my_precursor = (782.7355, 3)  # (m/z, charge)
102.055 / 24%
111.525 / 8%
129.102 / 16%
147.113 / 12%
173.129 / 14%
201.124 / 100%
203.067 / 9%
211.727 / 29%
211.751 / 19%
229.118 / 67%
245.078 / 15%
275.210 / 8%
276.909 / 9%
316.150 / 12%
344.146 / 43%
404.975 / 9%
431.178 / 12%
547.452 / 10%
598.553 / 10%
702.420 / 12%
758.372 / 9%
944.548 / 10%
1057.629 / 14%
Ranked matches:
* VEDLDSLSDSEVLELAENLKK | 0.90
Chemical formula: C100H168N24O40; Calculated monoisotopic mass: 2345.1850 Da; Error: -0.1 ppm; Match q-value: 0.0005; Protein match: DNA-directed RNA polymerase subunit beta (rpoB, Q0K606); Residues: 1174-1194; Species: Cupriavidus necator
Peak assignments:
102.055 / 24% "imm E"
111.525 / 8% "unassigned"
129.102 / 16% "y1-H2O"
147.113 / 12% "y1"
173.129 / 14% "unassigned"
201.124 / 100% "a2"
203.067 / 9% "internal-DS"
211.727 / 29% "unassigned"
211.751 / 19% "unassigned"
229.118 / 67% "b2"
245.078 / 15% "internal-ED"
275.210 / 8% "y2"
276.909 / 9% "unassigned"
316.150 / 12% "a3"
344.146 / 43% "b3"
404.975 / 9% "unassigned"
431.178 / 12% "internal-DLDS"
547.452 / 10% "unassigned"
598.553 / 10% "unassigned"
702.420 / 12% "y6"
758.372 / 9% "unassigned"
944.548 / 10% "y8"
1057.629 / 14% "y9"

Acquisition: Sampled organism(s): Cupriavidus necator H16. Recorded for this sample: strain: Re2058/pCB113 (derived from H16); material: promoter pull-down eluate from crude protein extract; medium: mineral salts medium with canola oil and urea; treatment: promoter DNA pull-down. Proteolysis was carried out with trypsin. The mass spectrometer used for acquisition was Q Exactive HF. The software merged each recognised isotope cluster into one peak at charge 1.